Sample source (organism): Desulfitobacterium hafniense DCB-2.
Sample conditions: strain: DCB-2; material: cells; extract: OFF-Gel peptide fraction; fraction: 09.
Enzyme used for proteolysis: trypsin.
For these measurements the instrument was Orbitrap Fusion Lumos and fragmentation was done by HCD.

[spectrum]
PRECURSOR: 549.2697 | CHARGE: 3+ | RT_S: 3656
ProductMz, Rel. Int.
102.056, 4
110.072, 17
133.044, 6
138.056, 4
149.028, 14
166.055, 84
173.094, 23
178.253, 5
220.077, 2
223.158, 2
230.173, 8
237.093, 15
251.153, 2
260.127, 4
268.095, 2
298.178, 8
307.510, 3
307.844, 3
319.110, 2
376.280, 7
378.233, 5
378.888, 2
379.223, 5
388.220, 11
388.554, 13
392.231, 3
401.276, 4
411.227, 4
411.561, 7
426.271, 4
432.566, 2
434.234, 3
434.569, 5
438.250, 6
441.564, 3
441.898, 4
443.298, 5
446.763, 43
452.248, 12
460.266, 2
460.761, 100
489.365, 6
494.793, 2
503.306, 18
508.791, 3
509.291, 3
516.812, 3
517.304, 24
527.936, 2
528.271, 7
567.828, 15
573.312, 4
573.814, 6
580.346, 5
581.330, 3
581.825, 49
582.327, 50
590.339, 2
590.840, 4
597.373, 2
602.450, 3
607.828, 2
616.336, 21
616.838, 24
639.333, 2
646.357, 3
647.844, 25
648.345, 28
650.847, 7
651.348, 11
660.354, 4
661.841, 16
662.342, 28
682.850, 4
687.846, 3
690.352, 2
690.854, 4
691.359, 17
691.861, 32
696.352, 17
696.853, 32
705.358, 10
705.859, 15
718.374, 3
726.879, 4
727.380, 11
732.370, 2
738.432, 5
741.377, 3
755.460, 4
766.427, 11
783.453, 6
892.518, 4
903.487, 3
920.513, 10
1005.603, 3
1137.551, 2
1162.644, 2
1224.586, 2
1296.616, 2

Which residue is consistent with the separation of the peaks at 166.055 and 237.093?
Peak-to-peak difference 71.038; matches alanine (A), residue mass 71.037.

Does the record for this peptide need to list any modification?
Yes. Modification list: a TMT 6/10/11-plex tag on the N-terminus, carbamidomethylation on C9 and oxidation on M12.

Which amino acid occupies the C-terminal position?
It is methionine (M).

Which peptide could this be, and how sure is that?
(tmt)-GRPGWHIEC(cam)SAM(ox)
Chance of being right: 0.99

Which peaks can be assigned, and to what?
[(460.761, "b6²⁺"), (166.055, "y1"), (582.327, "b8²⁺+i"), (581.825, "b8²⁺"), (517.304, "b7²⁺"), (173.094, "y2-CH4SO"), (110.072, "imm. H"), (696.352, "b10-H2O²⁺"), (661.841, "b9²⁺"), (705.859, "b10²⁺+i"), (237.093, "y2"), (452.248, "b6-NH3²⁺"), (766.427, "b5-NH3"), (920.513, "b6"), (705.358, "b10²⁺"), (230.173, "intact tag"), (133.044, "imm. C(cam)"), (783.453, "b5"), (443.298, "b2"), (580.346, "b4-NH3"), (102.056, "imm. E"), (755.460, "a5"), (260.127, "y3-CH4SO"), (573.312, "b8-NH3²⁺"), (426.271, "b2-NH3"), (892.518, "a6"), (903.487, "b6-NH3"), (509.291, "b7-NH3²⁺+i"), (392.231, "b5²⁺"), (508.791, "b7-NH3²⁺"), (732.370, "b11-NH3²⁺"), (527.936, "prec-CH4SO³⁺"), (597.373, "b4"), (319.110, "C(cam)SA internal"), (1162.644, "b8")]

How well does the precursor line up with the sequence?
The theoretical m/z is 549.2641, which gives an error of +10.3 ppm.

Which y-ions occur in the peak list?
y1 and y2.

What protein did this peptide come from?
Cysteine--tRNA ligase (cysS, B8G1U2), residues 201 to 212.